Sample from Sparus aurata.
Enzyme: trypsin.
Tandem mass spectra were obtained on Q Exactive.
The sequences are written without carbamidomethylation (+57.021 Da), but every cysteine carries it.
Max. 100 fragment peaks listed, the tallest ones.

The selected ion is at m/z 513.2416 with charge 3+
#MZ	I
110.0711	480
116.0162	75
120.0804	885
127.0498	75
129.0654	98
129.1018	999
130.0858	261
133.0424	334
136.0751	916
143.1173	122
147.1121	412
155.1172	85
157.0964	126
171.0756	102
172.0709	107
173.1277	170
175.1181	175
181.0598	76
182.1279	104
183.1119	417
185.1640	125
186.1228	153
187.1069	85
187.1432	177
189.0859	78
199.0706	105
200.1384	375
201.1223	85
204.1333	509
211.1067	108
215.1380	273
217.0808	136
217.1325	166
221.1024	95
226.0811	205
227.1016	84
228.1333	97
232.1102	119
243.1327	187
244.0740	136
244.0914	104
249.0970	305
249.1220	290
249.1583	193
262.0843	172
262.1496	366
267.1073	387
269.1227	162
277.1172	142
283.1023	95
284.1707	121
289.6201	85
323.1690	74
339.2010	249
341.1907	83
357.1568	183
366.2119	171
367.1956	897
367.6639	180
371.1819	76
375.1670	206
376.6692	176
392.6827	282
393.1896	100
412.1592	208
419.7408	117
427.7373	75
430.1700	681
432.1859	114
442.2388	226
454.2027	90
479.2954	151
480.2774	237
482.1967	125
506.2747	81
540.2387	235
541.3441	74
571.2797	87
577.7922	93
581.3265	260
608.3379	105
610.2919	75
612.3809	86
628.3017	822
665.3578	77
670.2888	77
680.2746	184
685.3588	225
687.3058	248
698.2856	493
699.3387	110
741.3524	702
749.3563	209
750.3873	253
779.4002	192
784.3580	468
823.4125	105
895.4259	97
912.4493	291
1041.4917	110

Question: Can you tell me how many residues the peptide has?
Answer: Peptide length = 13 residues.

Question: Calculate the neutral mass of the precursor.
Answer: 1536.703 Da, from (m/z − 1.00728) × 3.

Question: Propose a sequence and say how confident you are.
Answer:
  EHYPNGVCTIYGK: 99%

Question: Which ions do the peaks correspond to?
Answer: {"immonium H": 110.0711, "y1-H2O": 129.1018, "y1-NH3": 130.0858, "immonium C(cam)": 133.0424, "immonium Y": 136.0751, "y1": 147.1121, "y2-H2O": 186.1228, "y2-NH3": 187.1069, "y2": 204.1333, "b2-H2O": 249.0970, "b2": 267.1073, "int PNG": 269.1227, "y3": 367.1956, "y6++": 371.1819, "int YPN": 375.1670, "b3-H2O": 412.1592, "b3": 430.1700, "int YPNG": 432.1859, "y4": 480.2774, "y5": 581.3265, "a6": 670.2888, "b6-H2O": 680.2746, "b6": 698.2856, "y6": 741.3524}
Probable second peptide in the scan: QVGVLEGNLGETGHK/3 at m/z 513.27, with b2 228.1333, y2 284.1707, y3 341.1907, y4 442.2388, y5 571.2797, y6 628.3017, y9 912.4493, y10 1041.4917